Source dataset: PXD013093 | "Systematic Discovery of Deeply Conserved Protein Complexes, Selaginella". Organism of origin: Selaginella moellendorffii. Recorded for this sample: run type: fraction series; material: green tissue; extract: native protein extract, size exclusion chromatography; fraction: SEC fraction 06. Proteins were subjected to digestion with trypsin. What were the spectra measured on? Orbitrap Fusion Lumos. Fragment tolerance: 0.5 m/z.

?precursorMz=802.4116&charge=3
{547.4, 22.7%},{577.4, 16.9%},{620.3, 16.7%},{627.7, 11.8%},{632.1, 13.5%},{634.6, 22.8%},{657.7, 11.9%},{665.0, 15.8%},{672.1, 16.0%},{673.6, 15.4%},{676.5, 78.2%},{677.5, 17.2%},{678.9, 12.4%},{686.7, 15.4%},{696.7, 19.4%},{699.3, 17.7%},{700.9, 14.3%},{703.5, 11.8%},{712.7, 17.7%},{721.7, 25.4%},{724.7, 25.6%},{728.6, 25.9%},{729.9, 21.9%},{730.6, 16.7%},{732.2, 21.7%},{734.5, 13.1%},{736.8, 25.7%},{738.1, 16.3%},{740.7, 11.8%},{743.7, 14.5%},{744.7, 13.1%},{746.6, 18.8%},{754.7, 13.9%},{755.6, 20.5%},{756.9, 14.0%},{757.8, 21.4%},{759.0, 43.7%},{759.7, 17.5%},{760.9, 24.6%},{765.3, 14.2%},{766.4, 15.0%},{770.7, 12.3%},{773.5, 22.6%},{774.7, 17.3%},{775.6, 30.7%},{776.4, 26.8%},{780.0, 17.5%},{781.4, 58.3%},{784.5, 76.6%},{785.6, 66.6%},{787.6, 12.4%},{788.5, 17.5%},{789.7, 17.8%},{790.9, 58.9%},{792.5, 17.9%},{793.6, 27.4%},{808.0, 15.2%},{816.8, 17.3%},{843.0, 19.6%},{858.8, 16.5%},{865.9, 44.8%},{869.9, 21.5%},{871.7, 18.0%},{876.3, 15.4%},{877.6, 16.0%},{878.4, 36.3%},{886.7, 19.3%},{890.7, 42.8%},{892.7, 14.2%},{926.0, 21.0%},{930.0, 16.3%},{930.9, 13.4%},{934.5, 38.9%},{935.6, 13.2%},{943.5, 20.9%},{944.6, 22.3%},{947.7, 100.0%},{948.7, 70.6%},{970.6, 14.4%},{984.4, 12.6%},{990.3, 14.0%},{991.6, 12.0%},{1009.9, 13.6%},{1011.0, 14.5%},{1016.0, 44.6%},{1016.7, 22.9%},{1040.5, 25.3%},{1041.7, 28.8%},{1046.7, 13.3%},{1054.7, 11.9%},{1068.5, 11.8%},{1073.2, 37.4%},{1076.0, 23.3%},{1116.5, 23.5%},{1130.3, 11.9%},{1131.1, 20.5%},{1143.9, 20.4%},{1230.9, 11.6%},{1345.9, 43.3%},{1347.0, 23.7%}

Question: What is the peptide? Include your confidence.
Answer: {"ALILQSFLEQSDIGDVEDGLSR": 0.99}

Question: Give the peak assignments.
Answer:
ion	m/z
y5	547.4
y6	676.5
y7	775.6
y9	947.7
y12 2+	632.1
y19 2+	1054.7
b8	886.7
b10	1143.9
b11	1230.9
b12	1345.9
b12 2+	673.6
b16 2+	865.9
b21 2+	1116.5
y8 or y16 2+	890.7
b19 2+ or b9	1016.0
y6 isotope	677.5
y9 isotope	948.7
b12 isotope	1347.0

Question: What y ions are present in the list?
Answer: y5, y6, y7, y9, y12 and y19.

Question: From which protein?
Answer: 1,3-beta-glucan synthase (Gsl7-1, D8T771), residues 1150 to 1171 (not unique: other genes encoding it, 1).

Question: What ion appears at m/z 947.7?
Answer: m/z 947.7 corresponds to y9, i.e. the last 9 residues (GDVEDGLSR), charge 1+.